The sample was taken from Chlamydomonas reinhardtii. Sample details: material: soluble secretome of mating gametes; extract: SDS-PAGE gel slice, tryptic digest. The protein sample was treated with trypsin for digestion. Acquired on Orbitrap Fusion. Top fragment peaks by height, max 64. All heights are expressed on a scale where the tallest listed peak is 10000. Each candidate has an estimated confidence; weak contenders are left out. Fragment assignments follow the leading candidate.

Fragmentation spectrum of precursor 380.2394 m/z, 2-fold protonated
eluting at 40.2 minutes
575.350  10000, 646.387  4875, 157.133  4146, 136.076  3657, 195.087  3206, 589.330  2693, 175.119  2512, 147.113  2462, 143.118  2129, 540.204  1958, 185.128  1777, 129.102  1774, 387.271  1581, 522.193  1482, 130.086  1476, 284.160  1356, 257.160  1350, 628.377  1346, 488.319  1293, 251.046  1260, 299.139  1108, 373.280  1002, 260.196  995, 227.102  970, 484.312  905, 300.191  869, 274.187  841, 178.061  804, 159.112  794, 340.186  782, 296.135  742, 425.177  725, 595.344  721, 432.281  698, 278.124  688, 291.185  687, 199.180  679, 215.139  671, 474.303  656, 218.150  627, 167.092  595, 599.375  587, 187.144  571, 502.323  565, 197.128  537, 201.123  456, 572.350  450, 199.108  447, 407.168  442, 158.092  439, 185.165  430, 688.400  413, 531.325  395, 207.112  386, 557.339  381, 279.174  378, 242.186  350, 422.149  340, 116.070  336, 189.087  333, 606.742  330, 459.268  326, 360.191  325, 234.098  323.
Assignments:
a2	157.133
y1-NH3	158.092
y1	175.119
b2	185.128
y2-NH3	257.160
y2	274.187
y5-H2O++	279.174
y3	387.271
y4	488.319
y5-H2O	557.339
y5	575.350
y6-H2O	628.377
y6	646.387
Plausible peptides:
1. LASTLVR	99%
Bond coverage: 6 of 6; Neutral mass: 758.464 Da